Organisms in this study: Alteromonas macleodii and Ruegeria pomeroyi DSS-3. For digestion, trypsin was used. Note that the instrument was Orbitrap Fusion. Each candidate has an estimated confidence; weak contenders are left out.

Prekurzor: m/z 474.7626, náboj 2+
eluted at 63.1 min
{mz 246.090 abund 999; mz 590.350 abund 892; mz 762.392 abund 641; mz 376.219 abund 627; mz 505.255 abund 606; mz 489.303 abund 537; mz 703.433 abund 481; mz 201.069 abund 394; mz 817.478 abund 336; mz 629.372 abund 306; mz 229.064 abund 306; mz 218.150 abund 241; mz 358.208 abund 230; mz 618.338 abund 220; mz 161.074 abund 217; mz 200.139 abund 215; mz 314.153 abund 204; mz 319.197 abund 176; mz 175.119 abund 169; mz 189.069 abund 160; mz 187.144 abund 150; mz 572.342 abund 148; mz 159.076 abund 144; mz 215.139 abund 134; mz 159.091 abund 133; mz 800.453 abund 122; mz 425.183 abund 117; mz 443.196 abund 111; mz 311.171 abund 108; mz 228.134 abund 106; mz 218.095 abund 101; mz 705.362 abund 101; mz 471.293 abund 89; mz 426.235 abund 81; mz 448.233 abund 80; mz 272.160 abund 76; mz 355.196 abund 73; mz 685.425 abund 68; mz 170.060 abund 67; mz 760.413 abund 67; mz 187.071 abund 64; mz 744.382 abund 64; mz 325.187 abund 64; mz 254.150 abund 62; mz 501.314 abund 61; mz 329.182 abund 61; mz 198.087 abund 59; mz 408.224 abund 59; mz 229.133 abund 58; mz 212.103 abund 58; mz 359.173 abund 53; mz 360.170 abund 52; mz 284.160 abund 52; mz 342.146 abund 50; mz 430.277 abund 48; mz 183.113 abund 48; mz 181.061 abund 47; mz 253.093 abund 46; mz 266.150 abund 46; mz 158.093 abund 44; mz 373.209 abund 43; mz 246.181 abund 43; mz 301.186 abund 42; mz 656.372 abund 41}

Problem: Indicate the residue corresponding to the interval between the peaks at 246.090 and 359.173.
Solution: The spacing of 113.083 matches leucine or isoleucine (L/I), whose residue mass is 113.084.

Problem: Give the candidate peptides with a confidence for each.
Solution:
  MNITIGTAK (confidence 99%)

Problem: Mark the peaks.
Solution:
* 246.090 = b2
* 590.350 = y6
* 376.219 = y4
* 489.303 = y5
* 703.433 = y7
* 817.478 = y8
* 229.064 = b2-NH3
* 218.150 = y2
* 358.208 = y4-H2O
* 200.139 = y2-H2O
* 319.197 = y3
* 187.144 = internal IT-CO
* 572.342 = y6-H2O
* 159.076 = internal GT
* 215.139 = internal IT
* 800.453 = y8-NH3
* 443.196 = b4-NH3
* 311.171 = internal NIT-H2O
* 228.134 = internal NI
* 218.095 = a2
* 471.293 = y5-H2O
* 272.160 = internal TIG
* 685.425 = y7-H2O
* 254.150 = internal TIG-H2O
* 329.182 = internal NIT
* 359.173 = b3
* 342.146 = b3-NH3
* 373.209 = internal TIGT
* 301.186 = y3-H2O
Probable second peptide in the scan: GMGSLGAMAR [z=2] - y1 175.119, b2 189.069, y4 448.233, y5 505.255, y6 618.338, y8 762.392